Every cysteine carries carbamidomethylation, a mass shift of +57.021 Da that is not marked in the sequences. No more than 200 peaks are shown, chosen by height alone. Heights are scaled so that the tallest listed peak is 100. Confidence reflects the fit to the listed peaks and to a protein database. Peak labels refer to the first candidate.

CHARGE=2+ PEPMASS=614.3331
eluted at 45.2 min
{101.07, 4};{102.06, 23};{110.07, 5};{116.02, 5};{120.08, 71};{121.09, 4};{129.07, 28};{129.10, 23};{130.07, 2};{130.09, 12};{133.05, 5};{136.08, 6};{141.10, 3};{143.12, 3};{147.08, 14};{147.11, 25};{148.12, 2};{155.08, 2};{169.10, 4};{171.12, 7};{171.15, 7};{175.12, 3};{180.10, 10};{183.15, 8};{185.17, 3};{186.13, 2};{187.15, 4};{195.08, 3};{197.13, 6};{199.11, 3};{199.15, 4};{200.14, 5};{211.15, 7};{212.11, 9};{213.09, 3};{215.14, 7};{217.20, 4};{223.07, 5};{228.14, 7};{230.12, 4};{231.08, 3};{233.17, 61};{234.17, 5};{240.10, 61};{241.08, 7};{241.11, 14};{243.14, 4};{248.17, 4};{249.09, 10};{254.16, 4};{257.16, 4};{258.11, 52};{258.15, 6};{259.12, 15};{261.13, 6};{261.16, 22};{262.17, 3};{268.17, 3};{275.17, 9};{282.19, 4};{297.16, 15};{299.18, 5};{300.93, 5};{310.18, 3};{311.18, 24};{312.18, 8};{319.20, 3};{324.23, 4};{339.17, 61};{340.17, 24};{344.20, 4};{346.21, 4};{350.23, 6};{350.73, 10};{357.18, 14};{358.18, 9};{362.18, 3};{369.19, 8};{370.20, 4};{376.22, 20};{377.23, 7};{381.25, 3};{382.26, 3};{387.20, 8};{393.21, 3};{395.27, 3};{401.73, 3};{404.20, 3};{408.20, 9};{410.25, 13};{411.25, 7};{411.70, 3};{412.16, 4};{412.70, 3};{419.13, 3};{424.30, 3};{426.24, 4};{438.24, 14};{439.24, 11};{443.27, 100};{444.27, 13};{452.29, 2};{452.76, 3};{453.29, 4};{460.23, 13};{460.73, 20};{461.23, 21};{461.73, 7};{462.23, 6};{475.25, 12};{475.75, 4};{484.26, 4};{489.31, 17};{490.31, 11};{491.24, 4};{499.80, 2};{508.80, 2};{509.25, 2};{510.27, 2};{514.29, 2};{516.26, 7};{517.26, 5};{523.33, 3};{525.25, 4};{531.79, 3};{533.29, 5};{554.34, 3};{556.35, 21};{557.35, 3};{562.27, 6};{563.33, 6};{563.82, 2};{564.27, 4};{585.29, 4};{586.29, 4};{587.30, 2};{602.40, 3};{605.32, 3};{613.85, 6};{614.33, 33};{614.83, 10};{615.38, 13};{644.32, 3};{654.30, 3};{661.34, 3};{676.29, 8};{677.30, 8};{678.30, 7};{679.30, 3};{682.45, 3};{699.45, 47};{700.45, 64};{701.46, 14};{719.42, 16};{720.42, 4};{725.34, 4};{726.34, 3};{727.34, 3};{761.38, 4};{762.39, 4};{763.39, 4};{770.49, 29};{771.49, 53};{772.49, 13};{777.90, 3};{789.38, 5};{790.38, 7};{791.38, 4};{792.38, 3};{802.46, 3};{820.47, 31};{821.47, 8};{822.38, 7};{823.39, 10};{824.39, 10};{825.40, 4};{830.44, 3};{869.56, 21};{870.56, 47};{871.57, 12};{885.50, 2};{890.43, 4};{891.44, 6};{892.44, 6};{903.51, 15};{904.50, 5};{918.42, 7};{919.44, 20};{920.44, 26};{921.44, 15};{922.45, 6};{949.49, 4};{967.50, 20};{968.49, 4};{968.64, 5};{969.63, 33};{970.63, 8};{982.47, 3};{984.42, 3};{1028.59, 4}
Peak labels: 147.11 y1 +K, 275.17 y2 +Q, 346.21 y3 +A, 443.27 y4 +P, 556.35 y5 +L, 719.42 y6 +Y, 820.47 y7 +T, 967.50 y8 +M(ox), 484.26 y8²⁺, 261.16 b2 +FL, 408.20 b3 +M(ox), 509.25 b4 +T, 129.10 y1-H2O, 130.09 y1-NH3, 257.16 y2-H2O, 258.15 y2-NH3, 426.24 y4-NH3, 802.46 y7-H2O, 401.73 y7-H2O²⁺, 903.51 y8-CH4SO, 949.49 y8-H2O, 475.25 y8-H2O²⁺, 531.79 y9-H2O²⁺, 344.20 b3-CH4SO, 491.24 b4-H2O, 654.30 b5-H2O, 233.17 a2, 605.32 p-H2O²⁺, 614.33 p²⁺, 282.19 internal LPA, 297.16 internal PAQ, 362.18 internal LM(ox)T, 410.25 internal LPAQ, 412.16 internal M(ox)TY, 525.25 internal LM(ox)TY, 101.07 Imm-Q, 120.08 Imm-F, 136.08 Imm-Y, 121.09 Imm-F iso1, 148.12 y1 iso1, 234.17 a2 iso1, 262.17 b2 iso1, 411.25 internal LPAQ iso1, 444.27 y4 iso1, 475.75 y8-H2O²⁺ iso1, 557.35 y5 iso1, 614.83 p²⁺ iso1, 720.42 y6 iso1, 821.47 y7 iso1
Proposed peptide: FLM(ox)TYLPAQK, 0.99
Formula: C58H90N12O15S
Mass error: +12.0 ppm
Cleavages seen: 8 of 9
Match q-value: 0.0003
Protein: tRNA-specific 2-thiouridylase MnmA (mnmA, A0AAW9K9J1)
Residues: 215-224
Residues whose order the peaks leave open: F1-L2
Probable co-eluting peptide: EQVVAPIIGATK [z=2] - 248.17 y2, 258.11 b2, 319.20 y3, 357.18 b3, 376.22 y4, 489.31 y5, 602.40 y6, 699.45 y7, 770.49 y8, 869.56 y9

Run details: The sample: material: bacterial cells; medium: meat simulation medium; time: exponential growth phase. Digestion was done with trypsin. MS2 spectra: HCD, acquired on Q Exactive HF-X.